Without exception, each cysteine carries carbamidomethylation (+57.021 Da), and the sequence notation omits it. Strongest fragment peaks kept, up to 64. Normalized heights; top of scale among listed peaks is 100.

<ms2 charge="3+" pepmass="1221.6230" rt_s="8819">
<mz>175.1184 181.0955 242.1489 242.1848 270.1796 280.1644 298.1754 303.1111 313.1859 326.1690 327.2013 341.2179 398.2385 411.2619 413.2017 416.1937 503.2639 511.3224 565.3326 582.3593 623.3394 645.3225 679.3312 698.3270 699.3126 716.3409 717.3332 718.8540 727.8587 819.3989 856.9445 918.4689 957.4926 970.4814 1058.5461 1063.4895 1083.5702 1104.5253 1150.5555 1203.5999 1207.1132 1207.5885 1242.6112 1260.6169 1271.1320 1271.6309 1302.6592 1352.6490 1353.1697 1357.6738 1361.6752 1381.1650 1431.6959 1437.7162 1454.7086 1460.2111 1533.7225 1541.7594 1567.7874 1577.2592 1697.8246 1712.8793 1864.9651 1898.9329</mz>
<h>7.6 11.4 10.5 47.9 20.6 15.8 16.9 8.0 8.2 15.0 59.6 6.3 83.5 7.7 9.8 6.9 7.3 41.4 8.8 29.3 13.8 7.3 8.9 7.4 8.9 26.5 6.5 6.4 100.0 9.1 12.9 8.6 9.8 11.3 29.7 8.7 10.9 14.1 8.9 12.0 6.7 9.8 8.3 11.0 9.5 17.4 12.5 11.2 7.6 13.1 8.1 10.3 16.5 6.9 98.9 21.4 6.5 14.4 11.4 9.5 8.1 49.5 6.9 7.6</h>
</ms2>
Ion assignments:
- 175.1184: y1
- 280.1644: internal SPL-H2O
- 298.1754: internal SPL
- 303.1111: b2
- 326.1690: internal PLD
- 411.2619: internal LSPL
- 413.2017: internal SPLD
- 416.1937: b3
- 623.3394: internal PLSPLD
- 645.3225: internal PYSPLS
- 679.3312: y12 2+
- 698.3270: b7-H2O
- 699.3126: b7-NH3
- 716.3409: b7
- 718.8540: y13-H2O 2+
- 727.8587: y13 2+
- 957.4926: y8
- 1058.5461: y9
- 1063.4895: b10
- 1242.6112: y11-H2O
- 1260.6169: y11
- 1357.6738: y12
- 1454.7086: y13
- 1567.7874: y14
- 1864.9651: y17
Interpretation: [Carbamyl]-MQIGSGVPYSPLSPLDIPTVIPPSDTPQSEVLER, 0.35
Neutral mass: 3661.847 Da

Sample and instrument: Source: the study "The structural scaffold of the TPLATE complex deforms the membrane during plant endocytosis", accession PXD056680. organism=Arabidopsis thaliana. The protease used was trypsin.